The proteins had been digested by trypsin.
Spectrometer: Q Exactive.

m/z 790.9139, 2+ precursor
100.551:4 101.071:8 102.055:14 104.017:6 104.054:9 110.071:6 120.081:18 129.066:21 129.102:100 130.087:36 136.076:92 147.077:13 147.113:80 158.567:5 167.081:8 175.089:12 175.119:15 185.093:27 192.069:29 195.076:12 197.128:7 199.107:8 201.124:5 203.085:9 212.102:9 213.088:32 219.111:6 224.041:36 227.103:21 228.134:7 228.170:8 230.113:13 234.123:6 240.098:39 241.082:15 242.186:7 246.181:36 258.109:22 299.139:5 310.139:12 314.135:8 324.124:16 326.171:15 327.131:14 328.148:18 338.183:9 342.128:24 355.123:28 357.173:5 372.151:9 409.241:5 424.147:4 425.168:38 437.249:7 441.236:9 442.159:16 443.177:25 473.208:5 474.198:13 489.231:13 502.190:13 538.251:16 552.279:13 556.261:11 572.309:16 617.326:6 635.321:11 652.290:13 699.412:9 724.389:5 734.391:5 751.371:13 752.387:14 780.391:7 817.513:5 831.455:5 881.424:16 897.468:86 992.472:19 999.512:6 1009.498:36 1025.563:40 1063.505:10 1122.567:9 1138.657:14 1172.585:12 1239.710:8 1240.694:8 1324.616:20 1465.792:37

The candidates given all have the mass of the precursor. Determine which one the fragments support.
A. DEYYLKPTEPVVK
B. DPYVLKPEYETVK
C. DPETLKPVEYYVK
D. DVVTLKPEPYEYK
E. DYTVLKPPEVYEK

DPETLKPVEYYVK, listed as C.

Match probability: 99%
Peak assignments: 102.055 E immonium, 129.102 y1-H2O+, 130.087 y1-NH3+, 136.076 Y immonium, 147.113 y1+, 185.093 a2+, 195.076 b2-H2O+, 197.128 internal PV, 199.107 internal PE-CO, 213.088 b2+, 227.103 internal PE, 228.170 y2-H2O+, 242.186 internal LK, 246.181 y2+, 299.139 internal YY-CO, 310.139 internal PET-H2O, 314.135 a3+, 324.124 b3-H2O+, 326.171 internal PVE, 327.131 internal YY, 328.148 internal PET, 342.128 b3+, 409.241 y3+, 425.168 b4-H2O+, 441.236 internal PETL, 443.177 b4+, 489.231 internal PVEY, 538.251 b5-H2O+, 556.261 b5+, 572.309 y4+, 724.389 y12-H2O++, 751.371 internal PVEYYV, 897.468 y7+, 1025.563 y8+, 1138.657 y9+, 1172.585 b10+, 1239.710 y10+, 1465.792 y12+